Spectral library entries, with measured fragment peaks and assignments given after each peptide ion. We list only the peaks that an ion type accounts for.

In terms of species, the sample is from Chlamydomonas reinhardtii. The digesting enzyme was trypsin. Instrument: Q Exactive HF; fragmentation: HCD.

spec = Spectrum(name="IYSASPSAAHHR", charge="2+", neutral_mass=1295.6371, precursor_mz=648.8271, MZ=np.array([110.072,131.082,136.076,159.076,175.119,185.093,223.108,228.098,233.092,246.109,249.160,251.102,277.154,312.177,339.675,346.176,364.188,388.201,409.172,417.213,422.713,431.717,449.236,458.230,467.233,501.746,510.752,520.275,583.279,591.310,592.285,601.285,678.343,758.374,759.367,775.395,862.427,933.464,1002.480,1003.478,1020.496,1183.564]), abundance=np.array([8,5,81,11,25,4,5,6,6,10,91,12,34,14,3,17,14,35,5,5,4,14,9,4,4,4,10,11,3,8,8,4,13,7,3,100,40,22,4,6,71,8]), ion=["imm(H)","int(SA-CO)","imm(Y)","int(SA)","y1","int(SP)","int(YS-CO)","int(SAS-H2O)","int(YS-H2O)","int(SAS)","a2","int(YS)","b2","y2","y6++","b3-H2O","b3","y7++","int(YSAS)","b4-H2O","y8-H2O++","y8++","y3","y9-H2O++","y9++","y10-H2O++","y10++","y4","y11-H2O++","y5","y11++","int(PSAAHH)","y6","y7-NH3","b8-H2O","y7","y8","y9","y10-H2O","y10-NH3","y10","y11"])
How sure: confident

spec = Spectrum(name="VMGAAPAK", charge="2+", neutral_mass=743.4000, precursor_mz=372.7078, MZ=np.array([104.053,129.066,129.102,130.086,141.102,147.113,169.097,189.069,200.103,200.139,203.121,218.150,231.116,240.134,260.107,288.138,297.155,297.192,315.203,323.172,331.143,368.232,386.240,457.277,514.298,645.338]), abundance=np.array([18,2,12,6,6,23,14,2,4,3,72,10,6,4,7,1,6,9,100,2,3,1,16,4,58,21]), ion=["imm(M)","int(GA)","y1-H2O","y1-NH3","int(AP-CO)","y1","int(AP)","int(MG)","int(GAA)","y2-H2O","a2","y2","b2","int(AAP)","int(MGA)","b3","int(GAAP)","y3-H2O","y3","y7++","int(MGAA)","y4-H2O","y4","y5","y6","y7"])
How sure: confident

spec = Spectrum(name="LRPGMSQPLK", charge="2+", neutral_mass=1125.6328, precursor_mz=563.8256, MZ=np.array([101.071,104.053,129.102,130.086,147.112,253.166,260.196,270.193,357.249,376.698,385.702,555.308,642.338,742.403,770.396,857.454,952.535,980.534]), abundance=np.array([12,9,81,51,100,32,10,20,25,15,17,13,10,23,66,13,14,15]), ion=["imm(Q)","imm(M)","y1-H2O","y1-NH3","y1","b2-NH3","y2","b2","y3","b7-H2O++","b7++","b5","b6","a7","b7","y8","a9","b9"])
How sure: confident